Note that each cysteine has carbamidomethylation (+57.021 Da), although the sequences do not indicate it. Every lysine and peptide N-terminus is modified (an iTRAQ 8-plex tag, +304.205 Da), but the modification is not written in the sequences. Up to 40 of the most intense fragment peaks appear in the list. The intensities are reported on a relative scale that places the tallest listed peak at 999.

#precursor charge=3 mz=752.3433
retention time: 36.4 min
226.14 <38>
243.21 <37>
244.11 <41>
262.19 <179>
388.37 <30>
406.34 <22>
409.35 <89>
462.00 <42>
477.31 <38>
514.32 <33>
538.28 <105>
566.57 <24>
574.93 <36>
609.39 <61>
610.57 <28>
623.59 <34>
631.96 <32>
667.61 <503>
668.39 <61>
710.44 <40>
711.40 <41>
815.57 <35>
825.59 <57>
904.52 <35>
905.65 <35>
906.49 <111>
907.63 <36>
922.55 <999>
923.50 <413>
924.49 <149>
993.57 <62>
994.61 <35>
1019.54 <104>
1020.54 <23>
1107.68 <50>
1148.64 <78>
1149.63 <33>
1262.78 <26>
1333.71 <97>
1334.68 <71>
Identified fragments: {"262.19": "y2", "406.34": "b1", "409.35": "y3", "462.00": "y8^2", "477.31": "b2", "538.28": "y4", "609.39": "y5", "610.57": "y5+i", "631.96": "b9^2", "667.61": "b10^2", "710.44": "y6", "825.59": "y7", "904.52": "y8-18", "906.49": "b6", "907.63": "b6+i", "922.55": "y8", "923.50": "y8+i", "993.57": "y9", "994.61": "y9+i", "1019.54": "b7", "1020.54": "b7+i", "1107.68": "y10", "1148.64": "b8", "1149.63": "b8+i", "1262.78": "b9", "1333.71": "b10", "1334.68": "b10+i"}
Putative peptide: TAD[Dehydrated]DGCLENAPDTAEFSR (0.35); else TADD[Dehydrated]GCLENAPDTAEFSR (0.35); else TADDGCLE[Dehydrated]NAPDTAEFSR (0.10); else something unlisted (0.20)
The doubt is over which residue is modified.
Measured neutral mass: 2254.008 Da

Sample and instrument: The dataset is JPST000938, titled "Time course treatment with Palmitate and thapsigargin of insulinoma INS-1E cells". The biological source of the sample is Rattus rattus. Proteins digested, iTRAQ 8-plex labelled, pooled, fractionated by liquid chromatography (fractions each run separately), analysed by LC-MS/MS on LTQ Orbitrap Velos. Conditions of this sample: material: INS-1E insulinoma cells; strain: INS-1E. Protease used: trypsin. Spectra were acquired by CID fragmentation; the instrument was LTQ Orbitrap Velos. Fragment tolerance: 0.5 m/z.